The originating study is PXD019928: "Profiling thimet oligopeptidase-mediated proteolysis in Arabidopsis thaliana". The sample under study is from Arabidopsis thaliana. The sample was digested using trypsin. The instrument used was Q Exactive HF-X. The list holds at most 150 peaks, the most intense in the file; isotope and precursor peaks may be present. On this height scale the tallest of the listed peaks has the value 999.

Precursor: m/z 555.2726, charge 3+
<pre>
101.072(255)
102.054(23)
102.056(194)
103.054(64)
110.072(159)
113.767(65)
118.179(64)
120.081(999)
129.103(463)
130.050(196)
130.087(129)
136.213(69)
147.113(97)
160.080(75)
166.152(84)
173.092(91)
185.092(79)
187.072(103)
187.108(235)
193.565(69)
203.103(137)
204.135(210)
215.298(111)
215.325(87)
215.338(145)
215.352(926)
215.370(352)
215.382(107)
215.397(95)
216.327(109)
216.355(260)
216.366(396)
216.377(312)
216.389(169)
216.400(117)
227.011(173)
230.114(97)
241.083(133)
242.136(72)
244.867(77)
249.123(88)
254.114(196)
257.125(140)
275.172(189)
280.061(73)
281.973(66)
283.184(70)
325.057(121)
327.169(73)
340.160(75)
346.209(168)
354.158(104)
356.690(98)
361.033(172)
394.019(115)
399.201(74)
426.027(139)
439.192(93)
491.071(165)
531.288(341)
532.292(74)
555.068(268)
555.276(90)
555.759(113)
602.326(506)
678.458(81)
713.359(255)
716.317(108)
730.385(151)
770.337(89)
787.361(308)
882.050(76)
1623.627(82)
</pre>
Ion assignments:
147.113	y1
204.135	y2
275.172	y3
346.209	y4
531.288	y6
602.326	y7
730.385	y8
130.050	b1
716.317	b6
787.361	b7
129.103	y1-18
130.087	y1-17
187.108	y2-17
713.359	y8-17
241.083	b2-18
770.337	b7-17
102.056	a1
555.276	p^3
257.125	internal-QAG
101.072	immonium Q
120.081	immonium F
532.292	y6 M+1
Proposed sequence: (+42.01)-SETNKNAFQAGQAAGK - 0.99
Molecular formula: C69H110N22O26; Monoisotopic mass: 1662.7962 Da; Bonds covered: 10 of 15; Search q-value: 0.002; Protein: Stress-induced protein KIN2 (KIN2, P31169); Position in protein: 2-17; Taxon: Arabidopsis thaliana; Observed mass: 1662.796 Da; Order not fixed by the main ion series: E2-N6, G11-Q12